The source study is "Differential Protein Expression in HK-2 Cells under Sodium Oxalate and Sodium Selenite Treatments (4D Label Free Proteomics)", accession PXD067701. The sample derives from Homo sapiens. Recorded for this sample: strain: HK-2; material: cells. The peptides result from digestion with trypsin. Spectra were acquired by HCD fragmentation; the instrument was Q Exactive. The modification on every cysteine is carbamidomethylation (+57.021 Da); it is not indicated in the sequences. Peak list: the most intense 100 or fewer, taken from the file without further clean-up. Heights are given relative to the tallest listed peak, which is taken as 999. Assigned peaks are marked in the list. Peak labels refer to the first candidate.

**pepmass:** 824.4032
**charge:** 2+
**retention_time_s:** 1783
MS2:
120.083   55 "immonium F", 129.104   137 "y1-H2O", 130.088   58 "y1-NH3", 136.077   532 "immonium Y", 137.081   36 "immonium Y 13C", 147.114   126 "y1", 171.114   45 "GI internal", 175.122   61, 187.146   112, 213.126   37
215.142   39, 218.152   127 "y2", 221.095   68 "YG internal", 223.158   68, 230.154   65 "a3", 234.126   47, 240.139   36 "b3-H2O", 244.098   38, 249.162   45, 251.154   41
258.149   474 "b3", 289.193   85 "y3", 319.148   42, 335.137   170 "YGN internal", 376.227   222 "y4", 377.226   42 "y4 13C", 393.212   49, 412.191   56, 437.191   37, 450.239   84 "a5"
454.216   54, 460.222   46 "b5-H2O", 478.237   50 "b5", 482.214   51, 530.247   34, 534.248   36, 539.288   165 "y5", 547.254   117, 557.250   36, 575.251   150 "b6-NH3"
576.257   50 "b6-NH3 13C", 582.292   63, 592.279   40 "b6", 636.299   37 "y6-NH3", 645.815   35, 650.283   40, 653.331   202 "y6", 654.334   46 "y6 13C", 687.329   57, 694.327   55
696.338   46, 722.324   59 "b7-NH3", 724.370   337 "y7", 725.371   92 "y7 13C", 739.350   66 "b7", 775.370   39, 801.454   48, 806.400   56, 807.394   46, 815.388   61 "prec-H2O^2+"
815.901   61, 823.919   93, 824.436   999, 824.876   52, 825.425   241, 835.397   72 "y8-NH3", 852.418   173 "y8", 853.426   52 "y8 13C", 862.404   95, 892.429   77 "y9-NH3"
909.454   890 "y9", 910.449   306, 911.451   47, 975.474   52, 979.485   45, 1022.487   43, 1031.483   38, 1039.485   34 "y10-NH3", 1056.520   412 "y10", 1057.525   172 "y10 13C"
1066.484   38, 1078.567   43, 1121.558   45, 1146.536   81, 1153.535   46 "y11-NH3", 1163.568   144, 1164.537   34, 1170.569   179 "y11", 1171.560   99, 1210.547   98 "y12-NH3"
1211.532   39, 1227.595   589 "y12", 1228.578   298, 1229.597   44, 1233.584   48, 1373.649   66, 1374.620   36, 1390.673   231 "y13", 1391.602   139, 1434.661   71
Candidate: SGIYGNFGQANYSAAK
P(correct): 99%
Modifications: none
Calculated mass: 1646.7689 Da
Share of listed intensity explained: 59%
Source protein: Peroxisomal multifunctional enzyme type 2 (HSD17B4, P51659)
Stretches of unproven order: S1-I3